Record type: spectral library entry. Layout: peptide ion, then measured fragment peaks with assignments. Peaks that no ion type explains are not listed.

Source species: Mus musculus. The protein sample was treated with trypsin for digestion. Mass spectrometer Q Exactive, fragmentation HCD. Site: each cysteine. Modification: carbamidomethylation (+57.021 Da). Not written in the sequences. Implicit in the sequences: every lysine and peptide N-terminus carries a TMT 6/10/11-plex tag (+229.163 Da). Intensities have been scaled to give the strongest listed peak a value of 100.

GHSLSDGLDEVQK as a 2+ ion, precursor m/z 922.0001
110.072[11] <immonium H>
225.098[3] <int(HS)>
230.170[100] <tag ion>
259.197[4] <a1>
287.191[21] <b1>
376.275[38] <y1>
396.256[17] <a2>
424.250[22] <b2>
483.288[8] <a3>
487.307[4] <y2-NH3>
504.335[26] <y2>
511.282[20] <b3>
556.285[5] <b9++>
596.371[9] <a4>
603.404[22] <y3>
606.353[3] <b4-H2O>
624.366[16] <b4>
693.387[3] <b5-H2O>
711.399[9] <b5>
732.449[20] <y4>
826.425[38] <b6>
847.473[5] <y5>
883.445[4] <b7>
913.496[4] <p-NH3++>
996.532[5] <b8>
1017.578[22] <y7>
1111.556[9] <b9>
1132.605[3] <y8>
1219.635[5] <y9>
1419.744[4] <y11>
1467.725[3] <b12>
ID confidence: confident, 99%

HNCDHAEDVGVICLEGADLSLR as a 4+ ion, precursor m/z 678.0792
102.055[5] <immonium E>
110.071[16] <immonium H>
133.043[31] <immonium C(cam)>
158.093[6] <y1-NH3>
175.119[24] <y1>
183.113[7] <int(LS-H2O)>
201.123[5] <int(LS)>
215.139[5] <int(LE-CO)>
230.170[40] <tag ion>
243.134[7] <int(LE)>
246.127[21] <int(IC-CO)>
274.122[9] <int(IC)>
288.203[8] <y2>
367.229[4] <b1>
375.235[14] <y3>
378.668[5] <b4++>
403.164[4] <int(CLE)>
447.198[37] <b5++>
482.717[25] <b6++>
488.320[37] <y4>
547.238[23] <b7++>
595.747[17] <b8-H2O++>
603.347[14] <y5>
604.752[85] <b8++>
645.281[7] <b9-H2O++>
654.285[19] <b9++>
673.791[9] <b10-H2O++>
674.383[6] <y6>
682.797[100] <b10++>
731.405[36] <y7>
732.331[19] <b11++>
756.330[16] <b4>
842.436[7] <y8-H2O>
860.448[17] <y8>
893.391[7] <b5>
973.533[6] <y9>
ID confidence: confident, 99%